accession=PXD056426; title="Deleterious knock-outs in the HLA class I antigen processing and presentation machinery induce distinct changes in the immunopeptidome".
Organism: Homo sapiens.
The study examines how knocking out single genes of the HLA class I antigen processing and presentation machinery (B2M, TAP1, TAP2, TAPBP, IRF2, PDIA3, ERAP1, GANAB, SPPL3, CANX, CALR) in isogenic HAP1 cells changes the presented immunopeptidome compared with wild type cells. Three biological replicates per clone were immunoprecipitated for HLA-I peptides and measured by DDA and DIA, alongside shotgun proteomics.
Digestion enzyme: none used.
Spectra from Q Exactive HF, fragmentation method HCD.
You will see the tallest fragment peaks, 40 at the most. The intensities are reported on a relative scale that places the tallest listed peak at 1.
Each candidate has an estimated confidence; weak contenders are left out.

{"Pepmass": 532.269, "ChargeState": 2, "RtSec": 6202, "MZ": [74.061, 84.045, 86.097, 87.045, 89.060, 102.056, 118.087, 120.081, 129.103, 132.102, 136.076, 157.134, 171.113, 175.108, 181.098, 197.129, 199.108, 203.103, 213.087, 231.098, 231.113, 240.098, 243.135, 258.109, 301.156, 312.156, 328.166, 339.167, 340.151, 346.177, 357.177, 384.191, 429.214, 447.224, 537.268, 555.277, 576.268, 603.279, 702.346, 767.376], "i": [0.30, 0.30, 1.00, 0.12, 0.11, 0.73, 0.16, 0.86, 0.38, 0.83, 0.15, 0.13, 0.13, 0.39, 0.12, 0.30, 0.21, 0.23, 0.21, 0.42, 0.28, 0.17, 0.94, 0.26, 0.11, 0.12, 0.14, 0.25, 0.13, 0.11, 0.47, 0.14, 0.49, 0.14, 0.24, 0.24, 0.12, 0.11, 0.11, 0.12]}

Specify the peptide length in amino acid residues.
It has 9 residues.

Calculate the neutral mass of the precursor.
It comes to 1062.523 Da, via (m/z − 1.00728) × 2.

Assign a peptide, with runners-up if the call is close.
  QEVPTFTEL - 99%

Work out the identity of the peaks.
86.097 imm. L/I | 243.135 y(2)-H2O | 120.081 imm. F | 132.102 y(1) | 102.056 imm. E | 357.177 b(3) | 231.098 int(TE) | 84.045 imm. E-H2O | 74.061 imm. T | 197.129 int(VP) | 258.109 b(2) | 339.167 b(3)-H2O | 537.268 b(5)-H2O | 555.277 b(5) | 203.103 int(TE-CO) | 213.087 int(TE-H2O) | 199.108 int(PT) | 240.098 b(2)-H2O | 447.224 int(PTFT) | 328.166 int(PTF-H2O) | 171.113 int(PT-CO) | 340.151 b(3)-NH3 | 576.268 int(PTFTE) | 181.098 int(PT-H2O) | 702.346 b(6) | 346.177 int(PTF)

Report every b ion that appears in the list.
b2, b3, b5 and b6.

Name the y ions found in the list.
y1.